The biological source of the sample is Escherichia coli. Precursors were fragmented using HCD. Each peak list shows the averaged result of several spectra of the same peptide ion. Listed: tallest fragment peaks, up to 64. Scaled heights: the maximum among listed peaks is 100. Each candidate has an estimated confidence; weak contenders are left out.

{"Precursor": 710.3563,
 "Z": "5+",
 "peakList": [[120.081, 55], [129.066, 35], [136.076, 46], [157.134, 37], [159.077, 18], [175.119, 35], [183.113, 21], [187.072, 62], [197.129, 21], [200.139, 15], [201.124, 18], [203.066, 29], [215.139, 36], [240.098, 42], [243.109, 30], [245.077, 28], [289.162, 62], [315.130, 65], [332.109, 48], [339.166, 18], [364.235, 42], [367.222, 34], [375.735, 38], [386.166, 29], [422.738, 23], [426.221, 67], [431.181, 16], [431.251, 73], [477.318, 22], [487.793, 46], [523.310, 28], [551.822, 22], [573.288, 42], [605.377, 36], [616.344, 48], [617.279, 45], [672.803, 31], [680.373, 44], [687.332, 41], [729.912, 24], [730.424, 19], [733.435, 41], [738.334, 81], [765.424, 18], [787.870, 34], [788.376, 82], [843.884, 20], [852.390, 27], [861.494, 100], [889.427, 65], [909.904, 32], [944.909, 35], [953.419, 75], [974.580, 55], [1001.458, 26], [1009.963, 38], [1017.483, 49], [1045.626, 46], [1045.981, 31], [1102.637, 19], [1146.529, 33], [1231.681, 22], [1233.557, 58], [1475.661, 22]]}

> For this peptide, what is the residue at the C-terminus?
Arginine [R].

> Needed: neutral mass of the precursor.
Evaluating 5 × (m/z − 1.00728) gives 3546.745 Da.

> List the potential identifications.
ILHIQQQLAGEQVALSDEVNQSEQTTNFHNR - secure, 99%

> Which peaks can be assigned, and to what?
861.494	b(7)
788.376	y(6)
738.334	y(12)++
953.419	y(16)++
431.251	b(7)++
426.221	y(3)
889.427	y(7)
315.130	int(GEQ)
187.072	int(GE)
289.162	y(2)
1233.557	y(10)
120.081	imm F
974.580	b(8)
1017.483	y(8)
332.109	int(SDE)
616.344	b(11)++
487.793	b(8)++
617.279	y(10)++
680.373	b(12)++
364.235	b(3)
573.288	y(4)
733.435	b(6)
687.332	y(5)
1009.963	y(17)++
605.377	b(5)
944.909	y(16)-NH3++
129.066	int(AG)
175.119	y(1)
787.870	y(13)++
367.222	b(6)++
1146.529	y(9)
909.904	y(15)++
672.803	y(11)-NH3++
243.109	int(NQ)
203.066	int(SD)
386.166	int(AGEQ)
523.310	b(9)++
245.077	int(DE)
852.390	y(14)++
729.912	b(13)++
422.738	b(7)-NH3++
1231.681	b(11)
1475.661	y(12)
551.822	b(10)++
477.318	b(4)
183.113	int(LS-H2O)
843.884	y(14)-NH3++
730.424	b(13)++ 13C
1102.637	b(10)
201.124	int(LS)
765.424	b(14)++
159.077	int(GE-CO)
431.181	int(SDEV)

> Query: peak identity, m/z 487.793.
m/z: 487.793 | Ion: b(8)++ | Description: the first 8 residues (ILHIQQQL), charge 2+

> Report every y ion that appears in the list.
y1, y2, y3, y4, y5, y6, y7, y8, y9, y10, y12, y13, y14, y15, y16 and y17.

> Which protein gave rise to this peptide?
Glutaminase 1 (glsA1, P77454), residues 139 to 169.